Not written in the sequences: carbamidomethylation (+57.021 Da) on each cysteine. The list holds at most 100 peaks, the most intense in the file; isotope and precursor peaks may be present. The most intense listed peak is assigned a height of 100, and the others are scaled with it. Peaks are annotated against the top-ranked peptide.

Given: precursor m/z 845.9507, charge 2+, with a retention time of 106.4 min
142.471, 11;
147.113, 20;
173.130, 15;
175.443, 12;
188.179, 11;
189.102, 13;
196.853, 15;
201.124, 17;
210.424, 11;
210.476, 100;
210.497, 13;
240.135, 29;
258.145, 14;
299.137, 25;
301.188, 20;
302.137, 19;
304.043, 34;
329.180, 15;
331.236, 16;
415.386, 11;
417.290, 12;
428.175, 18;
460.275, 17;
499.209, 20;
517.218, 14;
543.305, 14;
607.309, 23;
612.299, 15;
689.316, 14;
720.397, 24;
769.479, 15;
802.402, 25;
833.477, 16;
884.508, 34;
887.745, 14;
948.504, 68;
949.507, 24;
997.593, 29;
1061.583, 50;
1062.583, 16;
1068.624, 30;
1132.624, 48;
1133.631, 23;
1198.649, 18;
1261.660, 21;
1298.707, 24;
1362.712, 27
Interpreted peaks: 147.113 = y1; 173.130 = a2; 201.124 = b2; 240.135 = b3-18; 258.145 = b3; 301.188 = a4; 329.180 = b4; 331.236 = y3; 460.275 = y4; 607.309 = y5; 612.299 = b7-18; 720.397 = y6; 769.479 = y7-64; 833.477 = y7; 884.508 = y8-64; 948.504 = y8; 949.507 = y8 M+1; 997.593 = y9-64; 1061.583 = y9; 1062.583 = y9 M+1; 1068.624 = y10-64; 1132.624 = y10; 1133.631 = y10 M+1; 1261.660 = y11; 1362.712 = y12
Proposed sequence: ISGATEALDLLM(ox)EAIK [high, 99%]
Mods: oxidation on M12 | Chemical formula: C73H127N17O26S | Intensity explained: 58% | Bond coverage: 13 of 15 | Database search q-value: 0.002 | Source protein: Enolase 2 (ENO2, Q9BPL7) | Position in protein: 224-239 | Species: Toxoplasma gondii | Peptide ends: one end was not made by the enzyme | Order not fixed by the main ion series: I1-S2, A14-I15

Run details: Material from Toxoplasma gondii was analysed. Parasite lysates immunoprecipitated with anti-Ty or anti-myc on protein A beads; iST kit (IP) or urea/trypsin in-solution digestion (input); nanoLC C18 90 min gradient, Q Exactive HF, data-dependent HCD. Cleaved with trypsin. MS used: Q Exactive HF.